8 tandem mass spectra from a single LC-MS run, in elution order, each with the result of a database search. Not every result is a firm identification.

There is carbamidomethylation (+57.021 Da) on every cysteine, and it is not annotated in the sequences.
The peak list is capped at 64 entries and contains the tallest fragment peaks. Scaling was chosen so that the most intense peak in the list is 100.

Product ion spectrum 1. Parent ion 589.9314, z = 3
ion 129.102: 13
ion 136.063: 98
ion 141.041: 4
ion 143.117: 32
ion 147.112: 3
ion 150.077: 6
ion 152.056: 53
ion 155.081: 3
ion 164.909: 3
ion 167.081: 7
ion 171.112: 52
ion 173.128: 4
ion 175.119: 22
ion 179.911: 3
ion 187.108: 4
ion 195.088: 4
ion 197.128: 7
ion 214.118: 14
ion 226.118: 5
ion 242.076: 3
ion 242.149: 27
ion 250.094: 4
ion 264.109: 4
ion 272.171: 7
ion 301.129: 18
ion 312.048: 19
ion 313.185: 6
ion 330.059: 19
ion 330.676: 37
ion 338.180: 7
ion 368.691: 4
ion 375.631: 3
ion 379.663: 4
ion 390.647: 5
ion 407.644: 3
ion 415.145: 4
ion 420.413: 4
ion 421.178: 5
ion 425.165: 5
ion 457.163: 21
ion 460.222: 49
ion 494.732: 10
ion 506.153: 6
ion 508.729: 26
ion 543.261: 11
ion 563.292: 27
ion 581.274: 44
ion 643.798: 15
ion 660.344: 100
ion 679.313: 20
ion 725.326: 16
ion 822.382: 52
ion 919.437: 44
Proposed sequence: VAAAAGSGPS[Phospho]PPGSPGHDR
P(correct): 0.95
Peak annotations:
ion 129.102: 13 = n/a
ion 136.063: 98 = n/a
ion 141.041: 4 = n/a
ion 143.117: 32 = a2
ion 147.112: 3 = n/a
ion 150.077: 6 = n/a
ion 152.056: 53 = n/a
ion 155.081: 3 = internal GP
ion 164.909: 3 = n/a
ion 167.081: 7 = n/a
ion 171.112: 52 = b2
ion 173.128: 4 = n/a
ion 175.119: 22 = y1
ion 179.911: 3 = n/a
ion 187.108: 4 = n/a
ion 195.088: 4 = internal GH
ion 197.128: 7 = n/a
ion 214.118: 14 = internal AAA
ion 226.118: 5 = n/a
ion 242.076: 3 = n/a
ion 242.149: 27 = b3
ion 250.094: 4 = n/a
ion 264.109: 4 = n/a
ion 272.171: 7 = n/a
ion 301.129: 18 = n/a
ion 312.048: 19 = n/a
ion 313.185: 6 = b4
ion 330.059: 19 = n/a
ion 330.676: 37 = n/a
ion 338.180: 7 = n/a
ion 368.691: 4 = n/a
ion 375.631: 3 = n/a
ion 379.663: 4 = n/a
ion 390.647: 5 = n/a
ion 407.644: 3 = n/a
ion 415.145: 4 = n/a
ion 420.413: 4 = n/a
ion 421.178: 5 = n/a
ion 425.165: 5 = n/a
ion 457.163: 21 = n/a
ion 460.222: 49 = y9(2+)
ion 494.732: 10 = y10-H3PO4(2+)
ion 506.153: 6 = n/a
ion 508.729: 26 = n/a
ion 543.261: 11 = y11-H3PO4(2+)
ion 563.292: 27 = n/a
ion 581.274: 44 = y5
ion 643.798: 15 = y14-H3PO4(2+)
ion 660.344: 100 = n/a
ion 679.313: 20 = y15-H3PO4(2+)
ion 725.326: 16 = y7
ion 822.382: 52 = y8
ion 919.437: 44 = y9

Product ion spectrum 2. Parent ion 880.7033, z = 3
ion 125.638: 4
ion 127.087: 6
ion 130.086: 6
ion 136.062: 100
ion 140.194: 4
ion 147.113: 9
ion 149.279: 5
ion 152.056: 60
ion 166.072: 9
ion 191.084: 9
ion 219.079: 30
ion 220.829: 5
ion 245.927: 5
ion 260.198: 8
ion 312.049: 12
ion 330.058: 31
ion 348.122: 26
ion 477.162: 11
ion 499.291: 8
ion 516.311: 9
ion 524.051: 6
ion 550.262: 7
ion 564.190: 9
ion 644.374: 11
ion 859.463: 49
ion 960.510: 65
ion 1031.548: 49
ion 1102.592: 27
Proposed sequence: M[Oxidation]AEESSSSSSSSS[Phospho]PTAATSQQQQLK
P(correct): 0.40
Next best: M[Oxidation]AEESSSSSSSS[Phospho]SPTAATSQQQQLK, probability 0.10; M[Oxidation]AEESSS[Phospho]SSSSSSPTAATSQQQQLK, probability 0.05; M[Oxidation]AEESSSSSSS[Phospho]SSPTAATSQQQQLK, probability 0.05
Localization is not certain.
Peak annotations (best match):
ion 125.638: 4 = n/a
ion 127.087: 6 = n/a
ion 130.086: 6 = y1-NH3
ion 136.062: 100 = n/a
ion 140.194: 4 = n/a
ion 147.113: 9 = y1
ion 149.279: 5 = n/a
ion 152.056: 60 = n/a
ion 166.072: 9 = n/a
ion 191.084: 9 = a2
ion 219.079: 30 = b2
ion 220.829: 5 = n/a
ion 245.927: 5 = n/a
ion 260.198: 8 = y2
ion 312.049: 12 = n/a
ion 330.058: 31 = n/a
ion 348.122: 26 = b3
ion 477.162: 11 = b4
ion 499.291: 8 = y4-NH3
ion 516.311: 9 = y4
ion 524.051: 6 = n/a
ion 550.262: 7 = n/a
ion 564.190: 9 = b5
ion 644.374: 11 = y5
ion 859.463: 49 = y7
ion 960.510: 65 = y8
ion 1031.548: 49 = y9
ion 1102.592: 27 = y10

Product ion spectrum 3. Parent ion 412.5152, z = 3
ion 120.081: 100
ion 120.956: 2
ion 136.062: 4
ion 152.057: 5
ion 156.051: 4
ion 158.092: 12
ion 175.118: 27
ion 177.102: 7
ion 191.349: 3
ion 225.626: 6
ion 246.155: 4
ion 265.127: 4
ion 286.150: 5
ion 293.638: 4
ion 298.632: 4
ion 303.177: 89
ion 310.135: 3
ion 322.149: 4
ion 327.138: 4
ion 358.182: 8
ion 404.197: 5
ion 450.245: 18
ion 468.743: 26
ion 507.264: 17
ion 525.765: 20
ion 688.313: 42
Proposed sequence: SNRFS[Phospho]GGFGAR
P(correct): 0.99
Peak annotations:
ion 120.081: 100 = imm F
ion 120.956: 2 = n/a
ion 136.062: 4 = n/a
ion 152.057: 5 = n/a
ion 156.051: 4 = n/a
ion 158.092: 12 = y1-NH3
ion 175.118: 27 = y1
ion 177.102: 7 = n/a
ion 191.349: 3 = n/a
ion 225.626: 6 = y4(2+)
ion 246.155: 4 = y2
ion 265.127: 4 = n/a
ion 286.150: 5 = y3-NH3
ion 293.638: 4 = n/a
ion 298.632: 4 = n/a
ion 303.177: 89 = y3
ion 310.135: 3 = n/a
ion 322.149: 4 = n/a
ion 327.138: 4 = n/a
ion 358.182: 8 = b3
ion 404.197: 5 = n/a
ion 450.245: 18 = y4
ion 468.743: 26 = y9-H3PO4(2+)
ion 507.264: 17 = y5
ion 525.765: 20 = y10-H3PO4(2+)
ion 688.313: 42 = b7-H3PO4

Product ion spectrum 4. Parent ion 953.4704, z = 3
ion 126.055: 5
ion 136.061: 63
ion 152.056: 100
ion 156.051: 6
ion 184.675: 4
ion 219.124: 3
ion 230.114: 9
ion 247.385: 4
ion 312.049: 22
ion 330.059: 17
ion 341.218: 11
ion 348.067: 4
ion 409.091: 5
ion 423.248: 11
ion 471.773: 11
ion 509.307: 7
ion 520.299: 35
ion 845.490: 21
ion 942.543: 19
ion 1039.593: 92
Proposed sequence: EEGKGPVAVTGAST[Phospho]PEGTAPPPPAAPAPPK
P(correct): 0.30
Next best: EEGKGPVAVTGAS[Phospho]TPEGTAPPPPAAPAPPK, probability 0.15; EEGKGPVAVT[Phospho]GASTPEGTAPPPPAAPAPPK, probability 0.05; EEGKGPVAVTGASTPEGT[Phospho]APPPPAAPAPPK, probability 0.05
Localization is not certain.
Peak annotations (best match):
ion 126.055: 5 = n/a
ion 136.061: 63 = n/a
ion 152.056: 100 = n/a
ion 156.051: 6 = n/a
ion 184.675: 4 = n/a
ion 219.124: 3 = n/a
ion 230.114: 9 = internal TGA
ion 247.385: 4 = n/a
ion 312.049: 22 = n/a
ion 330.059: 17 = n/a
ion 341.218: 11 = y3
ion 348.067: 4 = n/a
ion 409.091: 5 = n/a
ion 423.248: 11 = y9(2+)
ion 471.773: 11 = y10(2+)
ion 509.307: 7 = y5
ion 520.299: 35 = y11(2+)
ion 845.490: 21 = y9
ion 942.543: 19 = y10
ion 1039.593: 92 = y11

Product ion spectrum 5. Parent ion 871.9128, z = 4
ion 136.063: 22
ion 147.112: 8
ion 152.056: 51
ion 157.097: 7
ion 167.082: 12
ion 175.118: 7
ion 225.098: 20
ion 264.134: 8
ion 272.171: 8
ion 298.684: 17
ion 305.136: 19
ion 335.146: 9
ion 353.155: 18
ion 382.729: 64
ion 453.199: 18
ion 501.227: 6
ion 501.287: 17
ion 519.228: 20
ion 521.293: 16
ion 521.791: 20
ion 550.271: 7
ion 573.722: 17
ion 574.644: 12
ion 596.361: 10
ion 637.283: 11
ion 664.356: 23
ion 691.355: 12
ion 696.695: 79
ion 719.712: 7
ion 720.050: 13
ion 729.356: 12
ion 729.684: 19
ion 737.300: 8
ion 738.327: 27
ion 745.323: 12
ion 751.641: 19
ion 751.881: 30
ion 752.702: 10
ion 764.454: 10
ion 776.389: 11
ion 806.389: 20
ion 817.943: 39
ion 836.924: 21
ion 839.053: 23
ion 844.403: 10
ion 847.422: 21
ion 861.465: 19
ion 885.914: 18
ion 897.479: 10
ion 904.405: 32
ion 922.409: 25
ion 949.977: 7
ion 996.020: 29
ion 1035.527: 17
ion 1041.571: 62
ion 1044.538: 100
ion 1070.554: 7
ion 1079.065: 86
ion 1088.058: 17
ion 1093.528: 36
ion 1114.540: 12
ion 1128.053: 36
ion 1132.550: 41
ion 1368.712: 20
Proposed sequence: TPSPPEEPSPLPS[Phospho]PTASPNHTLAPAS[Phospho]PAPARPR
P(correct): 0.80
Peak annotations:
ion 136.063: 22 = n/a
ion 147.112: 8 = n/a
ion 152.056: 51 = n/a
ion 157.097: 7 = n/a
ion 167.082: 12 = n/a
ion 175.118: 7 = y1
ion 225.098: 20 = n/a
ion 264.134: 8 = n/a
ion 272.171: 8 = y2
ion 298.684: 17 = y5(2+)
ion 305.136: 19 = n/a
ion 335.146: 9 = internal NHT-H2O
ion 353.155: 18 = internal NHT
ion 382.729: 64 = y7(2+)
ion 453.199: 18 = internal PPEE
ion 501.227: 6 = n/a
ion 501.287: 17 = y10-H3PO4(2+)
ion 519.228: 20 = n/a
ion 521.293: 16 = n/a
ion 521.791: 20 = n/a
ion 550.271: 7 = y10(2+)
ion 573.722: 17 = n/a
ion 574.644: 12 = n/a
ion 596.361: 10 = y5
ion 637.283: 11 = internal PSPPEE
ion 664.356: 23 = n/a
ion 691.355: 12 = n/a
ion 696.695: 79 = n/a
ion 719.712: 7 = n/a
ion 720.050: 13 = n/a
ion 729.356: 12 = n/a
ion 729.684: 19 = n/a
ion 737.300: 8 = n/a
ion 738.327: 27 = b7
ion 745.323: 12 = n/a
ion 751.641: 19 = n/a
ion 751.881: 30 = n/a
ion 752.702: 10 = n/a
ion 764.454: 10 = y7
ion 776.389: 11 = n/a
ion 806.389: 20 = n/a
ion 817.943: 39 = y16-H3PO4(2+)
ion 836.924: 21 = n/a
ion 839.053: 23 = n/a
ion 844.403: 10 = n/a
ion 847.422: 21 = precursor-H3PO4(4+)
ion 861.465: 19 = y17-H3PO4(2+)
ion 885.914: 18 = n/a
ion 897.479: 10 = n/a
ion 904.405: 32 = b9-H2O
ion 922.409: 25 = b9
ion 949.977: 7 = n/a
ion 996.020: 29 = y20-H3PO4(2+)
ion 1035.527: 17 = n/a
ion 1041.571: 62 = n/a
ion 1044.538: 100 = n/a
ion 1070.554: 7 = n/a
ion 1079.065: 86 = n/a
ion 1088.058: 17 = n/a
ion 1093.528: 36 = n/a
ion 1114.540: 12 = b11-H2O
ion 1128.053: 36 = y22-H3PO4(2+)
ion 1132.550: 41 = b11
ion 1368.712: 20 = n/a

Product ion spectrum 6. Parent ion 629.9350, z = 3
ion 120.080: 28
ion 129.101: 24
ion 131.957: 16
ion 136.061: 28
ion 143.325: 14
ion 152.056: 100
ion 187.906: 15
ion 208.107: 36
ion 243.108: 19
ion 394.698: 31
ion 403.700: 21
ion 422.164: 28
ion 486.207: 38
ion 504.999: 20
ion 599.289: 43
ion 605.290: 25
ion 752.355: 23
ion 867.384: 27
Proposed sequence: HSGGFLSS[Phospho]PADFSQENK
P(correct): 0.80
Next best: HSGGFLS[Phospho]SPADFSQENK, probability 0.10
Localization is not certain.
Peak annotations (best match):
ion 120.080: 28 = imm F
ion 129.101: 24 = y1-H2O
ion 131.957: 16 = n/a
ion 136.061: 28 = n/a
ion 143.325: 14 = n/a
ion 152.056: 100 = n/a
ion 187.906: 15 = n/a
ion 208.107: 36 = n/a
ion 243.108: 19 = n/a
ion 394.698: 31 = n/a
ion 403.700: 21 = n/a
ion 422.164: 28 = n/a
ion 486.207: 38 = b5
ion 504.999: 20 = n/a
ion 599.289: 43 = b6
ion 605.290: 25 = y5
ion 752.355: 23 = y6
ion 867.384: 27 = y7

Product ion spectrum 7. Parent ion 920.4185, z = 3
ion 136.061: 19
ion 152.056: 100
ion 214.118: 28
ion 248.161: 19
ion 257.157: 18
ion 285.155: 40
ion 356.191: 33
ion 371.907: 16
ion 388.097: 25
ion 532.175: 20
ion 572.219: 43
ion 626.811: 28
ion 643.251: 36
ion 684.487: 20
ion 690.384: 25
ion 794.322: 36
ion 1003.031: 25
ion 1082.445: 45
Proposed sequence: AAAAAAAATMALAAPSS[Phospho]PTPES[Phospho]PTMLTK
P(correct): 0.25
Next best: AAAAAAAATMALAAPSSPT[Phospho]PES[Phospho]PTMLTK, probability 0.10; AAAAAAAATMALAAPS[Phospho]SPTPES[Phospho]PTMLTK, probability 0.05; AAAAAAAATMALAAPSS[Phospho]PT[Phospho]PESPTMLTK, probability 0.05
Localization is not certain.
Peak annotations (best match):
ion 136.061: 19 = n/a
ion 152.056: 100 = n/a
ion 214.118: 28 = b3
ion 248.161: 19 = y2
ion 257.157: 18 = n/a
ion 285.155: 40 = b4
ion 356.191: 33 = b5
ion 371.907: 16 = n/a
ion 388.097: 25 = n/a
ion 532.175: 20 = n/a
ion 572.219: 43 = n/a
ion 626.811: 28 = n/a
ion 643.251: 36 = n/a
ion 684.487: 20 = n/a
ion 690.384: 25 = y6
ion 794.322: 36 = n/a
ion 1003.031: 25 = n/a
ion 1082.445: 45 = n/a

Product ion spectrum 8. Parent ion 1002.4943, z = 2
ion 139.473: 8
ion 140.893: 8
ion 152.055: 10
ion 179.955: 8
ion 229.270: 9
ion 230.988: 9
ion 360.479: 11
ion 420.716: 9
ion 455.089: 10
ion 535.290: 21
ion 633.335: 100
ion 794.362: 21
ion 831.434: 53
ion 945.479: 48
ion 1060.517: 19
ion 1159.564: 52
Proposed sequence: VPS[Phospho]PSALLVDNPTPFGNAK
P(correct): 0.70
Next best: VPSPS[Phospho]ALLVDNPTPFGNAK, probability 0.20
Localization is not certain.
Peak annotations (best match):
ion 139.473: 8 = n/a
ion 140.893: 8 = n/a
ion 152.055: 10 = n/a
ion 179.955: 8 = n/a
ion 229.270: 9 = n/a
ion 230.988: 9 = n/a
ion 360.479: 11 = n/a
ion 420.716: 9 = n/a
ion 455.089: 10 = n/a
ion 535.290: 21 = n/a
ion 633.335: 100 = y6
ion 794.362: 21 = n/a
ion 831.434: 53 = y8
ion 945.479: 48 = y9
ion 1060.517: 19 = y10
ion 1159.564: 52 = y11

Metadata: The biological material was derived from Homo sapiens. The digest was prepared with trypsin. Instrument used: Q Exactive Plus.